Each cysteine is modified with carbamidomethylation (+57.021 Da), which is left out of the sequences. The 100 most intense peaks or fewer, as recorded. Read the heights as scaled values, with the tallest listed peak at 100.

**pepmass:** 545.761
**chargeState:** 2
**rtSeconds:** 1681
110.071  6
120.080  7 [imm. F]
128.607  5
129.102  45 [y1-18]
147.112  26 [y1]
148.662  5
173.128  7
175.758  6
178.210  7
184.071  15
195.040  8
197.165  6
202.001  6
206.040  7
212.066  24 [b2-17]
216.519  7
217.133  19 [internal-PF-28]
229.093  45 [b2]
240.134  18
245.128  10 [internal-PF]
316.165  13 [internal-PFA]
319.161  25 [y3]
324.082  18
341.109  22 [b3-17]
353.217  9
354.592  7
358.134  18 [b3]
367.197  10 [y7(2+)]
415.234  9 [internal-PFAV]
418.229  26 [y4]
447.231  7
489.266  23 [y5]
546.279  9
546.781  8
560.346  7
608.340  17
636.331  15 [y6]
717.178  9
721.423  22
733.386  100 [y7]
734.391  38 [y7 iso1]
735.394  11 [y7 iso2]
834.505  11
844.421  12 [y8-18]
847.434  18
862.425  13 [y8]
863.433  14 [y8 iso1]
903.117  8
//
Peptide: NNEPFAVGDK (prob. 99%)
Mods: none | Calculated mass: 1089.5091 Da | Matched intensity: 67% | Cleavages seen: 7 of 9 | Observed mass: 1089.507 Da | Order not shown by the fragments: G8-D9

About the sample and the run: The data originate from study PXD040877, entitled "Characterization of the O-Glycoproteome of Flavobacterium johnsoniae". Species sampled: Flavobacterium johnsoniae UW101. The sample: strain: UW101; extract: SDS-PAGE gel bands, trypsin digest. Proteins were proteolysed with trypsin. Spectra were acquired on Orbitrap Fusion Lumos.